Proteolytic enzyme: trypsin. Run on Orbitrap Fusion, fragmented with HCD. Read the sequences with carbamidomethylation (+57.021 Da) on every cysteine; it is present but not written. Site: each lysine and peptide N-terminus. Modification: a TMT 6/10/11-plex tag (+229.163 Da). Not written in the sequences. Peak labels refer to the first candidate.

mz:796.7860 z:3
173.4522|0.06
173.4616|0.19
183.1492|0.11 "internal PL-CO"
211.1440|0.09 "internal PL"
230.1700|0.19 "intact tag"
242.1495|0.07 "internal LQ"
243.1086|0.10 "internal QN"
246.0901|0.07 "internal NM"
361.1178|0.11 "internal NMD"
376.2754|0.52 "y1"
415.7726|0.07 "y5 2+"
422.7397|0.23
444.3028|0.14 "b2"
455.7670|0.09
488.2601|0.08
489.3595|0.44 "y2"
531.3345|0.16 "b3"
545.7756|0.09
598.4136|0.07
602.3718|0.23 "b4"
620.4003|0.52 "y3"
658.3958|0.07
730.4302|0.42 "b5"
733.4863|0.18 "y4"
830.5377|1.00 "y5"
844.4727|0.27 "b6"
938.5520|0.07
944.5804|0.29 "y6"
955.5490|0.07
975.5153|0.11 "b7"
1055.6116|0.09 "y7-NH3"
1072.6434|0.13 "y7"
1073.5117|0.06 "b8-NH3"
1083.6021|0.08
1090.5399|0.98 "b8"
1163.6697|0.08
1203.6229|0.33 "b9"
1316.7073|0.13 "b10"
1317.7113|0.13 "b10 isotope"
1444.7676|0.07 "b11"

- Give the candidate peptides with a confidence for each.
  TISAQNMDILQNPLMIK
Confidence: secure